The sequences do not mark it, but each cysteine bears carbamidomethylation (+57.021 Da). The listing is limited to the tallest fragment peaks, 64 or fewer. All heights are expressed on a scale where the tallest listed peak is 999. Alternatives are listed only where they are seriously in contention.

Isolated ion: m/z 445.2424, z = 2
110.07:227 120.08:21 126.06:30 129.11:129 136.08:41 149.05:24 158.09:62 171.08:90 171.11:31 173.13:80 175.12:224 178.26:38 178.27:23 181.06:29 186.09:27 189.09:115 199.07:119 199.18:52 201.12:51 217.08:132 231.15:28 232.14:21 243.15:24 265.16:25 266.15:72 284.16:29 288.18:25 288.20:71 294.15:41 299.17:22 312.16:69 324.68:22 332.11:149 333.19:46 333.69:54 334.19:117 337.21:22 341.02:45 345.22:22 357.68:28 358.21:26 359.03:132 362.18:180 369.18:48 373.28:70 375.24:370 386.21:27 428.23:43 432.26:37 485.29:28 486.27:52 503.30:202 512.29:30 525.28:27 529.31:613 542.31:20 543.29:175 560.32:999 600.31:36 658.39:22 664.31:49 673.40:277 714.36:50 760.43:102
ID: ESLGQSLR - very high, 99%
Precursor mass error: +4.2 ppm
Share of listed intensity explained: 55%
Backbone bonds with an ion: 7 of 7
Protein match: Hypothetical conserved protein (RHE_CH03053, Q2K5R6)
Residues: 234-241
Residues the ladder does not order: none
Peak assignments: 560.32 = y5 | 375.24 = y3 | 673.40 = y6 | 175.12 = y1 | 503.30 = y4 | 543.29 = y5-17 | 217.08 = b2 | 199.07 = b2-18 | 189.09 = a2 | 760.43 = y7 | 173.13 = int. SL-28 | 288.20 = y2 | 312.16 = b3-18 | 158.09 = y1-17 | 486.27 = y4-17 | 201.12 = int. SL | 369.18 = b4-18 | 171.11 = int. LG | 485.29 = y4-18 | 186.09 = int. GQ | 386.21 = int. SLGQ | 358.21 = y3-17 | 243.15 = y4-18^2 | 337.21 = y6^2 | 299.17 = int. LGQ | 542.31 = y5-18

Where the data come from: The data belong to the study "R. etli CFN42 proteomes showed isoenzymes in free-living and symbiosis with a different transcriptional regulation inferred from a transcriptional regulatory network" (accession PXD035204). Taxon: Rhizobium etli CFN 42. Sample details: strain: CFN42; material: bacteroids from root nodules; setting: symbiosis with Phaseolus vulgaris; time: 18 days post-inoculation. Proteins were digested with trypsin. How were the spectra acquired? On LTQ, using HCD.